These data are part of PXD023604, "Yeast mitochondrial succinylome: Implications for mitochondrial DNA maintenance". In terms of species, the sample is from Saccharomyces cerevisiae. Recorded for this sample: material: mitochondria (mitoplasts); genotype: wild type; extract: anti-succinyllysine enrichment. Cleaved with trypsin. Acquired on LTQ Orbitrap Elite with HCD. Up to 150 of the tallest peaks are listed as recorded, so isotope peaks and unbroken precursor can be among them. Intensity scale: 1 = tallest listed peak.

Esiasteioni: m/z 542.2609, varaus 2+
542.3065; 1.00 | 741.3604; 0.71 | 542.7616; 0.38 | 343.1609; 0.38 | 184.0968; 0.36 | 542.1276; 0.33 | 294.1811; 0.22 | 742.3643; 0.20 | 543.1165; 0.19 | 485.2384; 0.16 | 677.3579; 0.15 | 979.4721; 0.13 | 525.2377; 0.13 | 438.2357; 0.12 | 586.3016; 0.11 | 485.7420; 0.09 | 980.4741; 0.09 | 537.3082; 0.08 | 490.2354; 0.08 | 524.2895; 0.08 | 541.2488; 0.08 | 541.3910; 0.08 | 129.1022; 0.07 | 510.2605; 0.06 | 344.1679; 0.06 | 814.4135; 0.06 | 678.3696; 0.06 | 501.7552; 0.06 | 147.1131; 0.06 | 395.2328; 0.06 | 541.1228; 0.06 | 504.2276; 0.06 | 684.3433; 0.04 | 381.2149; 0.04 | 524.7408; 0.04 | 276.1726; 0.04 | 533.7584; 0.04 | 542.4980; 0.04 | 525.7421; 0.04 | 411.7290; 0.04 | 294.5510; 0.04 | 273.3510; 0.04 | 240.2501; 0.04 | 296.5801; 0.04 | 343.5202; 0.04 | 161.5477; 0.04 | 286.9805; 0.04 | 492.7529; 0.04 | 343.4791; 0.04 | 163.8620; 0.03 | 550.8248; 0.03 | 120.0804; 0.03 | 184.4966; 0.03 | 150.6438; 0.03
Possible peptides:
1. NK[Succinyl]GM[Oxidation]VGSFK | 0.90
Chemical formula: C46H74N12O16S
Monoisotopic mass: 1082.5066 Da
Precursor mass error: +0.6 ppm
Explained intensity: 38%
Bonds covered: 8 of 8
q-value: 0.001
From protein: Mitochondrial phosphate carrier protein (MIR1, P23641)
Residues: 53-61
Taxon: Saccharomyces cerevisiae
Termini: one end was not made by the enzyme
Residues whose order the peaks leave open: none
Annotated peaks:
147.1131: y1
294.1811: y2
381.2149: y3
438.2357: y4
537.3082: y5
684.3433: y6
741.3604: y7
485.2384: y8²⁺
343.1609: b2
129.1022: y1-H2O
276.1726: y2-H2O
677.3579: y7-CH4SO
510.2605: prec-CH4SO²⁺
120.0804: F immonium
344.1679: b2 13C
485.7420: y8²⁺ 13C
742.3643: y7 13C